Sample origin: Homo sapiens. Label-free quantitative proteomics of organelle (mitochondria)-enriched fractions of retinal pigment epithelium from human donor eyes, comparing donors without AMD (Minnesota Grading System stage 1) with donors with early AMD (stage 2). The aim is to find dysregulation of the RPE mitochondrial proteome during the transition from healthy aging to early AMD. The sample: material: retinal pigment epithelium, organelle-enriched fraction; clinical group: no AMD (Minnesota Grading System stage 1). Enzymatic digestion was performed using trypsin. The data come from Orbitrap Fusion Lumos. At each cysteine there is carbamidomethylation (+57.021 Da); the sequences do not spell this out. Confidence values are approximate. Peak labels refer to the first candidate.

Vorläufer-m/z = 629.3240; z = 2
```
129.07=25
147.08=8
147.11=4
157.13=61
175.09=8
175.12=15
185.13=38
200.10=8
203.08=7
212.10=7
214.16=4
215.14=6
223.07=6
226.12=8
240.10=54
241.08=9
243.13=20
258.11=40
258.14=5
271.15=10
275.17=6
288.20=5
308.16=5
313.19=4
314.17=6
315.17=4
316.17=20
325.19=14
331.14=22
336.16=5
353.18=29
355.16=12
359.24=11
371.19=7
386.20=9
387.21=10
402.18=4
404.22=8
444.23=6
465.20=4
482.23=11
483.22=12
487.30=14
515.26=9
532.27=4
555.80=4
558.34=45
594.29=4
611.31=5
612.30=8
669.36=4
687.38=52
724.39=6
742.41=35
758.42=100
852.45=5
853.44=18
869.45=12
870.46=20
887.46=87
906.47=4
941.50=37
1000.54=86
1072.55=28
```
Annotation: y1 +R 175.12, y2 +L 288.20, y3 +A 359.24, y4 +Q 487.30, y5 +A 558.34, y6 +E 687.38, y7 +A 758.42, y8 +E 887.46, y8^2 444.23, y9 +L 1000.54, b2 +EQ 258.11, b3 +L 371.19, y6-H2O 669.36, y8-H2O 869.45, y10-H2O^2 555.80, b2-H2O 240.10, b2-NH3 241.08, b3-H2O 353.18, b4-H2O 482.23, int. AQ 200.10, int. LE-CO 215.14, int. LE 243.13, int. QAL 313.19, int. LEA 314.17
Candidates, best first:
1) EQLEAEAQALR (near certain, 99%)
Formula: C52H88N16O20
Monoisotopic mass: 1256.6361 Da
Precursor error: -2.1 ppm
Share of listed intensity explained: 56%
Bond coverage: 9 of 10
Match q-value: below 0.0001
Neutral mass: 1256.633 Da
Probably mixed in: AIMAQLPQEQK, charge 2, m/z 628.84; its peaks: y1 147.11, b2 185.13, y2 275.17, b3 316.17, b4 387.21, y3 404.22, b5 515.26, y4 532.27, y6 742.41, y8 941.50, y9 1072.55